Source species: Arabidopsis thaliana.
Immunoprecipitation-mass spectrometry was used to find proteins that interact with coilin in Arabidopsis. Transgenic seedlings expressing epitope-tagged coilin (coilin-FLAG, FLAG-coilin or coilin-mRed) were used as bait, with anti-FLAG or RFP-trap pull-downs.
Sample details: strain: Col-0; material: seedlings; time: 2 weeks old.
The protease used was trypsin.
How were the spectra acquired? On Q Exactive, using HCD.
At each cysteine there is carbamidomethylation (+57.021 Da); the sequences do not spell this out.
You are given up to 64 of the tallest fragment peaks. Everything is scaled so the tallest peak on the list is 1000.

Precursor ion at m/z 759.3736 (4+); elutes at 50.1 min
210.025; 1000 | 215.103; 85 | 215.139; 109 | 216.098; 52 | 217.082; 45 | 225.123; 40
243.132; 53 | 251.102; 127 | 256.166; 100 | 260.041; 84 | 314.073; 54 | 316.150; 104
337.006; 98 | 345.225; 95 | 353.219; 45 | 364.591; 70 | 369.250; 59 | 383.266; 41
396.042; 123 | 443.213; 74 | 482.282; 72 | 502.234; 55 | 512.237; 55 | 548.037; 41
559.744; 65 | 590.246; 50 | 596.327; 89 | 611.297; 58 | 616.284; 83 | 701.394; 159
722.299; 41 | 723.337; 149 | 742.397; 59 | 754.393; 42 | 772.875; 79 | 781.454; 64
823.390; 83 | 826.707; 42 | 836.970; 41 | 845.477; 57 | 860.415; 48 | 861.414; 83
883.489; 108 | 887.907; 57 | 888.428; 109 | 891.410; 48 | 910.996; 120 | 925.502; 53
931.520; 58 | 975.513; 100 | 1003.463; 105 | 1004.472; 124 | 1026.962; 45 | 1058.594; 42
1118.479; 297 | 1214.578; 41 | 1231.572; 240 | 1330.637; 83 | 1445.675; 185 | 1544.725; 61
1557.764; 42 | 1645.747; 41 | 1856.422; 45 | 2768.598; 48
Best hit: VVGILESQGVDYETVDVLDDEYNHGLR (confidence 0.99)
Chemical formula: C132H204N34O48
Calculated monoisotopic mass: 3033.4567 Da
Mass error: +2.8 ppm
Explained intensity: 43%
Backbone bonds with an ion: 16 of 26
Observed mass: 3033.465 Da
Order not shown by the fragments: V1-G3, L5-G9, D11-Y12, E21-Y22, G25-R27
Peak assignments:
- b3, 256.166
- int(TVD), 316.150
- y3, 345.225
- b4, 369.250
- int(VGIL), 383.266
- int(DVLD), 443.213
- y4, 482.282
- y8++, 502.234
- y9++, 559.744
- y5, 596.327
- y10++, 616.284
- y12++, 723.337
- y13++, 772.875
- y14++, 823.390
- b9, 883.489
- y15++, 887.907
- y7, 888.428
- y8, 1003.463
- y8 isotope, 1004.472
- y17++, 1026.962
- y9, 1118.479
- y10, 1231.572
- y11, 1330.637
- y12, 1445.675
- y13, 1544.725